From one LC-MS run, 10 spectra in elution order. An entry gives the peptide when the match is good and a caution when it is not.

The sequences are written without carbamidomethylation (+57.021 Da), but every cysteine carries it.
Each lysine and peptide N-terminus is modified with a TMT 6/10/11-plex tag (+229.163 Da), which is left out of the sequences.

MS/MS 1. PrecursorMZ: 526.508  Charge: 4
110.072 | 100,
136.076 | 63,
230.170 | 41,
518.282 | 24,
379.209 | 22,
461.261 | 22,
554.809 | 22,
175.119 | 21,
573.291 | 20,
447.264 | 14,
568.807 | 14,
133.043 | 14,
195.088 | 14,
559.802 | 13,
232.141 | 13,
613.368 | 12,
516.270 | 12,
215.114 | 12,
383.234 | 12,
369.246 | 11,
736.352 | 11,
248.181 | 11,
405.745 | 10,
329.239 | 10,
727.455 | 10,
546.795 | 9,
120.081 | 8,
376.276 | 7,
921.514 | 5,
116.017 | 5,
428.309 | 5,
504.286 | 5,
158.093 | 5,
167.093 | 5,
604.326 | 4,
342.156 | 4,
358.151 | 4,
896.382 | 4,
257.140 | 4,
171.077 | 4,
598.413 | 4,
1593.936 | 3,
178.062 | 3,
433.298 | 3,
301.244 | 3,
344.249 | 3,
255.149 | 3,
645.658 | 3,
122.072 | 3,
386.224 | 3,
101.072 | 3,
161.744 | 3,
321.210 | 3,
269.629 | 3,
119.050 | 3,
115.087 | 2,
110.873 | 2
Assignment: RPFYQNTACYGHFGR (confident, 99%)
Peak identities: 175.119: y1, 232.141: y2, 379.209: y3, 516.270: y4, 573.291: y5, 736.352: y6, 896.382: y7, 921.514: b5, 461.261: b5++, 518.282: b6++, 568.807: b7++, 604.326: b8++, 158.093: y1-NH3, 215.114: y2-NH3, 613.368: b3-NH3, 559.802: b7-H2O++, 167.093: internal GH-CO, 195.088: internal GH, 342.156: internal GHF, 358.151: internal YGH, 101.072: Q immonium, 110.072: H immonium, 120.081: F immonium, 133.043: C(cam) immonium, 136.076: Y immonium, 230.170: cleaved tag

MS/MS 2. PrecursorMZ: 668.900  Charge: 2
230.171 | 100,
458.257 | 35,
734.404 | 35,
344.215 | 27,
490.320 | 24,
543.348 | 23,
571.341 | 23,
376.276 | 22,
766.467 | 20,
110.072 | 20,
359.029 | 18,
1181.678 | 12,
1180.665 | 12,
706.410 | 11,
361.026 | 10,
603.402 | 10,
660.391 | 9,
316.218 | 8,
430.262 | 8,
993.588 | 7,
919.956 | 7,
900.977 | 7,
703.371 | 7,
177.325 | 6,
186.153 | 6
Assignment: NNLYINK (confident, 99%)
Peak identities: 376.276: y1, 490.320: y2, 603.402: y3, 766.467: y4, 993.588: y6, 344.215: b1, 458.257: b2, 571.341: b3, 734.404: b4, 316.218: a1, 430.262: a2, 543.348: a3, 706.410: a4, 660.391: prec-NH3++, 230.171: cleaved tag

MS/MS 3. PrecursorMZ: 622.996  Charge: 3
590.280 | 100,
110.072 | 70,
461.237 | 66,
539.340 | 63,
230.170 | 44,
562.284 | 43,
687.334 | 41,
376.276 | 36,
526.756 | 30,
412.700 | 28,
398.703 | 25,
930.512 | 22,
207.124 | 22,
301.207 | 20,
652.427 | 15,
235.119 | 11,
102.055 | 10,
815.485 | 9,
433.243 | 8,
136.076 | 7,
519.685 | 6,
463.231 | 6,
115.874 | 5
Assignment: ACEPHLDYIYK (confident, 99%)
Peak identities: 376.276: y1, 539.340: y2, 652.427: y3, 815.485: y4, 930.512: y5, 301.207: b1, 461.237: b2, 590.280: b3, 687.334: b4, 412.700: b5++, 526.756: b7++, 433.243: a2, 562.284: a3, 207.124: internal PH-CO, 235.119: internal PH, 463.231: internal PHLD, 102.055: E immonium, 110.072: H immonium, 136.076: Y immonium, 230.170: cleaved tag

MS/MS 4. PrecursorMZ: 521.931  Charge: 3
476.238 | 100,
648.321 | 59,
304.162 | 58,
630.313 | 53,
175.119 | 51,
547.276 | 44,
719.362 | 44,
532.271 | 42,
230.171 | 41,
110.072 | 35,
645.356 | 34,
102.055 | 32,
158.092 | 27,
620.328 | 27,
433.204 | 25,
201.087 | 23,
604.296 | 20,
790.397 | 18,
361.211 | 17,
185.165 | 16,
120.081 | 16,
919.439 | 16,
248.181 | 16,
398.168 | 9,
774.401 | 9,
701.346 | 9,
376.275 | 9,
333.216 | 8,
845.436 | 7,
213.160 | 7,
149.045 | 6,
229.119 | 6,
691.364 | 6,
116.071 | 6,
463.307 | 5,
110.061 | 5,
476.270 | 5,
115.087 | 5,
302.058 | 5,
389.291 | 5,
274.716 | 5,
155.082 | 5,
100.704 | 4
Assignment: MDATAAELVEER (confident, 99%)
Peak identities: 175.119: y1, 304.162: y2, 433.204: y3, 532.271: y4, 645.356: y5, 774.401: y6, 845.436: y7, 361.211: b1, 476.238: b2, 547.276: b3, 648.321: b4, 719.362: b5, 790.397: b6, 919.439: b7, 158.092: y1-NH3, 630.313: b4-H2O, 701.346: b5-H2O, 333.216: a1, 620.328: a4, 691.364: a5, 185.165: internal LV-CO, 201.087: internal AE, 213.160: internal LV, 229.119: internal VE, 102.055: E immonium, 230.171: cleaved tag

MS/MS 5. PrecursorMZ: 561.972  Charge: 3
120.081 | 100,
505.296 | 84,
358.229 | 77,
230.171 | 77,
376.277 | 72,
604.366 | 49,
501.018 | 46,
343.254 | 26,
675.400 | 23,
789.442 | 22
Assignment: QFVANFDQEK (confident, 99%)
Peak identities: 376.277: y1, 358.229: b1, 505.296: b2, 604.366: b3, 675.400: b4, 789.442: b5, 120.081: F immonium, 230.171: cleaved tag

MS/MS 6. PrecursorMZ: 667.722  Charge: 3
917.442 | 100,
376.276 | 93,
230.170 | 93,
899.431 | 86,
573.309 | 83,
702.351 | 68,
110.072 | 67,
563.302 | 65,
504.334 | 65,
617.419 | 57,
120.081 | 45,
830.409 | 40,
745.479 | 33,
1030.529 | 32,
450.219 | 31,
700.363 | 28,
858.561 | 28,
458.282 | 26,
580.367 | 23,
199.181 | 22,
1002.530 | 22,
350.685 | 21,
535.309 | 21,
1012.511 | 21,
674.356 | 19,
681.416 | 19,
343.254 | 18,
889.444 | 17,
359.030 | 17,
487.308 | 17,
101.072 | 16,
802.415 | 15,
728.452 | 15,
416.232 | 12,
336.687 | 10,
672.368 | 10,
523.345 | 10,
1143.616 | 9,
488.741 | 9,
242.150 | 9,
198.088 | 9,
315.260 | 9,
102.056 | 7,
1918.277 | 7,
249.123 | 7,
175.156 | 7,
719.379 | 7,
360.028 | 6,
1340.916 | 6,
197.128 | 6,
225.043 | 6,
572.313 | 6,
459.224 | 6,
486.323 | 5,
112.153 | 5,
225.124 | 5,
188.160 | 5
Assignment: IDDEQSIIIQLQK (confident, 99%)
Peak identities: 376.276: y1, 504.334: y2, 617.419: y3, 745.479: y4, 858.561: y5, 486.323: y6++, 343.254: b1, 458.282: b2, 573.309: b3, 702.351: b4, 830.409: b5, 917.442: b6, 1030.529: b7, 1143.616: b8, 487.308: y2-NH3, 728.452: y4-NH3, 899.431: b6-H2O, 1012.511: b7-H2O, 315.260: a1, 674.356: a4, 802.415: a5, 889.444: a6, 1002.530: a7, 242.150: internal IQ, 101.072: Q immonium, 102.056: E immonium, 230.170: cleaved tag

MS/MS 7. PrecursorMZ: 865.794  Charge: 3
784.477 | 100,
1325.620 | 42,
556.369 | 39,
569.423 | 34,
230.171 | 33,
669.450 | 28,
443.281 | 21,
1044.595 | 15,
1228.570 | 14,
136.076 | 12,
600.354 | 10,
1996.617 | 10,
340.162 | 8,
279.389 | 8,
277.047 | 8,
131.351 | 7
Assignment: NVLLDPYLLPGGGAVEMEVSHR (probable, 90%)
Peak identities: 1228.570: y12, 1325.620: y13, 443.281: b2, 556.369: b3, 669.450: b4, 784.477: b5, 1044.595: b7, 340.162: internal PGGGA, 136.076: Y immonium, 230.171: cleaved tag

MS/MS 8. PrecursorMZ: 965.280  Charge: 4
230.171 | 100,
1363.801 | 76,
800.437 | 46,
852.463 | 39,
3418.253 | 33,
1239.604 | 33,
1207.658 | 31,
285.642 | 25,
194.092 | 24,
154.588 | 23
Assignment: LNEVDFYEPFMDKPVVIPGKPYSEK (possible, 60%)
Peak identities: 852.463: y5, 1363.801: y8, 800.437: b5, 1239.604: b8, 230.171: cleaved tag

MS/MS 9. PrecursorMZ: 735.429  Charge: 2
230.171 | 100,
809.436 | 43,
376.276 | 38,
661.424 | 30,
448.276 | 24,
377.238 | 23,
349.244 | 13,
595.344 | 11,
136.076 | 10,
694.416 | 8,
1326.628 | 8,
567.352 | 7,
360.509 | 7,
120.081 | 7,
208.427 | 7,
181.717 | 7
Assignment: FAFVDWVK (confident, 99%)
Peak identities: 376.276: y1, 661.424: y3, 377.238: b1, 448.276: b2, 595.344: b3, 694.416: b4, 809.436: b5, 349.244: a1, 567.352: a3, 120.081: F immonium, 230.171: cleaved tag

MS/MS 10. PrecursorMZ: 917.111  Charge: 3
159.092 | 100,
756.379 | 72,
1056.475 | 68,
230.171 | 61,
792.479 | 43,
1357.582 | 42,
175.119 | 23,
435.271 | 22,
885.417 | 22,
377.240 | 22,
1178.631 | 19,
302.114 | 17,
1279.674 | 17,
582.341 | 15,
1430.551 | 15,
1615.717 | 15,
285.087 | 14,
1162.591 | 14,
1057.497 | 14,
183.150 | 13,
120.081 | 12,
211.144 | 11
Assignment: FYTDEGNWDLTGNNTPIFFIR (probable, 90%)
Peak identities: 175.119: y1, 435.271: y3, 582.341: y4, 792.479: y6, 1178.631: y10, 1279.674: y11, 377.240: b1, 756.379: b4, 885.417: b5, 1056.475: b7, 1357.582: b9, 183.150: internal PI-CO, 211.144: internal PI, 302.114: internal WD, 120.081: F immonium, 159.092: W immonium, 230.171: cleaved tag

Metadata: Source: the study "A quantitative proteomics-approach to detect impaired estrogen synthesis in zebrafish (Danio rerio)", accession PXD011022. The sample comes from Danio rerio. Sample details: material: liver; time: 21 days exposure. Proteins were proteolysed with trypsin. Which instrument? Q Exactive.